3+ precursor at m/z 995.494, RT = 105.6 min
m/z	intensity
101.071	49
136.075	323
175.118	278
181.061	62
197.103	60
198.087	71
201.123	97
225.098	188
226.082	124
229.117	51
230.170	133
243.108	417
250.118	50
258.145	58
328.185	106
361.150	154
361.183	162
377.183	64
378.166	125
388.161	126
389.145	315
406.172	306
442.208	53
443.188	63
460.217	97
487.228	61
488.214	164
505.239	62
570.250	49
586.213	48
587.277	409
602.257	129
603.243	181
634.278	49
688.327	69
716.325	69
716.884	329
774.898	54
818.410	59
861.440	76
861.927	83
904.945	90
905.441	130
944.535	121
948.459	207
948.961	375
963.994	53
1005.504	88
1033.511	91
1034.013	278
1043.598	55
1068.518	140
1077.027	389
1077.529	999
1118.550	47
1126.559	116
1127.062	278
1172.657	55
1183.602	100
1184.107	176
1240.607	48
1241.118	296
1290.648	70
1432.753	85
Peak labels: y1 at 175.118; y3 at 361.183; y5 at 587.277; y6 at 944.535; y7 at 1043.598; y11 at 1432.753; y11^2 at 716.884; y15^2 at 904.945; y16^2 at 948.459; y18^2 at 1033.511; y19^2 at 1077.027; y20^2 at 1126.559; y22^2 at 1240.607; b2 at 243.108; b3 at 406.172; b4 at 505.239; y5-NH3 at 570.250; y19-NH3^2 at 1068.518; b2-H2O at 225.098; b2-NH3 at 226.082; b3-H2O at 388.161; b3-NH3 at 389.145; b4-H2O at 487.228; b4-NH3 at 488.214; b5-H2O at 602.257; b5-NH3 at 603.243; b6-NH3 at 716.325; a1 at 101.071; internal LS at 201.123; internal DL at 229.117; internal SGL at 258.145; internal VDL at 328.185; internal NYV at 377.183; internal YVD at 378.166; imm(Y) at 136.075; tag ion at 230.170; y15^2 13C at 905.441; y16^2 13C at 948.961; y20^2 13C at 1127.062
Candidate peptides:
* QNYVDLVSGLSSSSDSSSQVK[TMT6plex]PEADR, probability 99%
Formula: C121[13C]4H203N34[15N]O49 | Share of listed intensity explained: 67% | Bond coverage: 14 of 25 | Source protein: Enoyl-CoA delta isomerase 2 (ECI2, A0ABI8A2R4) | Position in protein: 174-199 | Measured neutral mass: 2983.460 Da

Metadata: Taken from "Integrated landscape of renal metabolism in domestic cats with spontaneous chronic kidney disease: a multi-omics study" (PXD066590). The sample material stems from Felis catus. Recorded for this sample: material: kidney cortex. Protein cleavage by trypsin. The mass spectrometer was Orbitrap Fusion Lumos.